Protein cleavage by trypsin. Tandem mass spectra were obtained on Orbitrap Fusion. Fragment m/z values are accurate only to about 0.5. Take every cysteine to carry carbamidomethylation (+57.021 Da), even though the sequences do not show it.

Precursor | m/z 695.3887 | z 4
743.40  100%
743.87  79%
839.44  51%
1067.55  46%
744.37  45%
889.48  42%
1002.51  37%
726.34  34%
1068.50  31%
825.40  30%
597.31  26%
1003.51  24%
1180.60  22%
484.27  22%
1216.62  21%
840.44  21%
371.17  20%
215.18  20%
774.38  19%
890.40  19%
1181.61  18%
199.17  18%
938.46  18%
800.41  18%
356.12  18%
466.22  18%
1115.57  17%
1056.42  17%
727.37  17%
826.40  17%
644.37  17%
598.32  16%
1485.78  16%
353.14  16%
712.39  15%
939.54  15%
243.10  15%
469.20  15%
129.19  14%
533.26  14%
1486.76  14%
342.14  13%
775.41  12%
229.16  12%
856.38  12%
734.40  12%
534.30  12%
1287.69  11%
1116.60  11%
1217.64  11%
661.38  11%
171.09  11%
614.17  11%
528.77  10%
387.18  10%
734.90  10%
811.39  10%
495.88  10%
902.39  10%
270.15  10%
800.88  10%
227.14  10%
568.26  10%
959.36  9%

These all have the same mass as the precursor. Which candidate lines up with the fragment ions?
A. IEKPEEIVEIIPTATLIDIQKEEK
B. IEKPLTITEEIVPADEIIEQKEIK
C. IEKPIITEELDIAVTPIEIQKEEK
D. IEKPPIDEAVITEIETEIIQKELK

Option A.

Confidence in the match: confident, 99%
Peak labels:
a2 215.18
b2 243.10
b3-H2O 353.14
b3 371.17
y3-H2O 387.18
y4 533.26
b5 597.31
y11++ or y5-NH3 644.37
y5 661.38
b6 726.34
b6 isotope 727.37
y13-H2O++ 734.40
y13++ 743.40
y6 774.38
y6 isotope 775.41
y14++ 800.41
a7 811.39
b7 839.44
b7 isotope 840.44
y15++ 856.38
b8 938.46
y8 1002.51
y8 isotope 1003.51
b9 1067.55
b9 isotope 1068.50
y9 1115.57
y9 isotope 1116.60
b10 1180.60
b10 isotope 1181.61
y10 1216.62
y10 isotope 1217.64
y11 1287.69
y13 1485.78
y13 isotope 1486.76